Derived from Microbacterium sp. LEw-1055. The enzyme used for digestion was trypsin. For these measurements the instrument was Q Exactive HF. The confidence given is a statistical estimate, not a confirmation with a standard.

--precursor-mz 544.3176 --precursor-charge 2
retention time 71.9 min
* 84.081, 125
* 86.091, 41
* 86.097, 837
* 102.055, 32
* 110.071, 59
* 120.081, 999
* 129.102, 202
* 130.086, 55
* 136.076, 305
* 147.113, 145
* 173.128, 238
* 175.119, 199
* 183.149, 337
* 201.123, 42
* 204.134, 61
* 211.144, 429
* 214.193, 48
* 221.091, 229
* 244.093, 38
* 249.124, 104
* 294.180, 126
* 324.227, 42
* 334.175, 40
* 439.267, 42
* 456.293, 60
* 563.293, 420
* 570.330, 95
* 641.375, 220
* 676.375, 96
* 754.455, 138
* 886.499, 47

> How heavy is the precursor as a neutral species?
It comes to 1086.621 Da, via (m/z − 1.00728) × 2.

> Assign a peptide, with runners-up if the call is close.
YGLLANPALR
Estimated confidence: very high

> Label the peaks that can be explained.
86.097 [L/I immonium] | 136.076 [Y immonium] | 221.091 [b2] | 641.375 [y6] | 175.119 [y1] | 754.455 [y7] | 570.330 [y5] | 456.293 [y4] | 439.267 [y4-NH3] | 334.175 [b3]